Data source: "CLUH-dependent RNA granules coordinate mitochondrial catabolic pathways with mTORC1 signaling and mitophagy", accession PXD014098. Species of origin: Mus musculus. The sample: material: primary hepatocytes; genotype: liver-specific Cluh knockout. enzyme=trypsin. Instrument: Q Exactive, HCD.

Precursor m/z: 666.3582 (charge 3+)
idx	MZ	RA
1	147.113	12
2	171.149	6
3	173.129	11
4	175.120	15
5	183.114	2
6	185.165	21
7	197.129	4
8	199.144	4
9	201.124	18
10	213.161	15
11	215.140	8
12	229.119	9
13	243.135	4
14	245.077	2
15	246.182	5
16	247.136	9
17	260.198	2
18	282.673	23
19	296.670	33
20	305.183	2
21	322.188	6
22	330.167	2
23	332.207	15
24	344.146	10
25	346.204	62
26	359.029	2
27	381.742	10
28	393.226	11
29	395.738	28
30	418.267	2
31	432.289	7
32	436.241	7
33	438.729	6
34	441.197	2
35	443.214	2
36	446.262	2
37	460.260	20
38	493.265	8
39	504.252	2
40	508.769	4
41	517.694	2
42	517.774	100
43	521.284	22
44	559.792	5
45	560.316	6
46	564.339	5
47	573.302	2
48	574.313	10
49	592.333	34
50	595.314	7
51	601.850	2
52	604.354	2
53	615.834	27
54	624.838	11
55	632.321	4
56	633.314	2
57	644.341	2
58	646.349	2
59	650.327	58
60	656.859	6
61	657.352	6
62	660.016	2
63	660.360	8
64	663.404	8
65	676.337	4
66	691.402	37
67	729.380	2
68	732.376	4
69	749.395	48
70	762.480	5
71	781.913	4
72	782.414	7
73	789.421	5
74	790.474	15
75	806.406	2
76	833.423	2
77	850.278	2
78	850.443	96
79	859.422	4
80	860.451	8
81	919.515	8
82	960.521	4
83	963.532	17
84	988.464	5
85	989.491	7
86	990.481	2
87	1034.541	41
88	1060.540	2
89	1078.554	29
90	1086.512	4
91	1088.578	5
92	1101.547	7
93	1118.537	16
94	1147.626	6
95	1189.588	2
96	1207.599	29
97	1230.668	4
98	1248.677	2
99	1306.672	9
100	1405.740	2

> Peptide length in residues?
Residue count: 18.

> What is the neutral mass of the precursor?
(m/z − 1.00728) × 3 = 1996.053 Da.

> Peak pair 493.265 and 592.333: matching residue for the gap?
A residue mass of 99.068, that of valine (V), matches the observed gap of 99.068.

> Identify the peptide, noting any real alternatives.
ARAHGVVVEDITVEQAFR
ID confidence: confident

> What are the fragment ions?
171.149 int VV-CO
173.129 int TV-CO
175.120 y1
183.114 int TV-H2O
197.129 int IT-H2O
199.144 int VV
201.124 int TV
215.140 int IT
229.119 int VE
245.077 int ED
247.136 b5++
296.670 b6++
322.188 y2
330.167 int DIT
344.146 int VED
346.204 b7++
393.226 y3
395.738 b8++
436.241 b4
443.214 int VVED
460.260 b9++
493.265 b5
508.769 b10-H2O++
517.774 b10++
521.284 y4
564.339 a6
574.313 b11++
592.333 b6
615.834 b12-H2O++
624.838 b12++
632.321 y5-H2O
650.327 y5
660.360 p-H2O+++
663.404 a7
691.402 b7
732.376 y6-NH3
749.395 y6
762.480 a8
790.474 b8
833.423 y7-NH3
850.443 y7
919.515 b9
963.532 y8
1034.541 b10
1060.540 y9-H2O
1078.554 y9
1147.626 b11
1189.588 y10-H2O
1207.599 y10
1230.668 b12-H2O
1248.677 b12
1306.672 y11
1405.740 y12